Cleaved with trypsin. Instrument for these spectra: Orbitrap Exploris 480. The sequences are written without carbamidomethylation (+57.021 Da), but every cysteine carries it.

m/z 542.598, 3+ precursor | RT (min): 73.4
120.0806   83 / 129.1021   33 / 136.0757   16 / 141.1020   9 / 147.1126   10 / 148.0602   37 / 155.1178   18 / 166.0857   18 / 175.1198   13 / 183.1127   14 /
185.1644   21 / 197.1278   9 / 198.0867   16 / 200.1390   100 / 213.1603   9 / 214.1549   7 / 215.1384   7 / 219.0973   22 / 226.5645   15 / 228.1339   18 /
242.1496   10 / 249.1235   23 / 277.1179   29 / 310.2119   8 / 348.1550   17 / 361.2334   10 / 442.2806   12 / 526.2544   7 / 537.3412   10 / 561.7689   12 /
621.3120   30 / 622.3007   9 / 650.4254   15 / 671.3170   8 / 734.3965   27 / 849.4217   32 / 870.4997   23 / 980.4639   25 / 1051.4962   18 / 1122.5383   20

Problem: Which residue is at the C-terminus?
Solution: Arginine [R].

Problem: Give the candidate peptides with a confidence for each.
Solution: NIFEAAMDLGCTKR
P(correct): 99%

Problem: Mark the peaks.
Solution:
- 120.08: immonium F
- 175.12: y1
- 200.14: a2
- 228.13: b2
- 249.12: int. FE-CO
- 277.12: int. FE
- 348.16: int. FEA
- 526.25: y9²⁺
- 561.77: y10²⁺
- 621.31: y5
- 734.40: y6
- 849.42: y7
- 980.46: y8
- 1051.50: y9
- 1122.54: y10

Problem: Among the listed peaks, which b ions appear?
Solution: b2.

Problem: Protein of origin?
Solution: ABC-type spermidine/putrescine transport system, permease component I (Ferpe_0170, H9U9X8), residues 183 to 196.

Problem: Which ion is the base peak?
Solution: The signal at m/z 200.1390 corresponds to a2, namely the first 2 residues (NI), charge 1+, minus CO.

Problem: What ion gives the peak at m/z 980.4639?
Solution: Assignment for m/z 980.4639: y8, i.e. the last 8 residues (MDLGCTKR), charge 1+.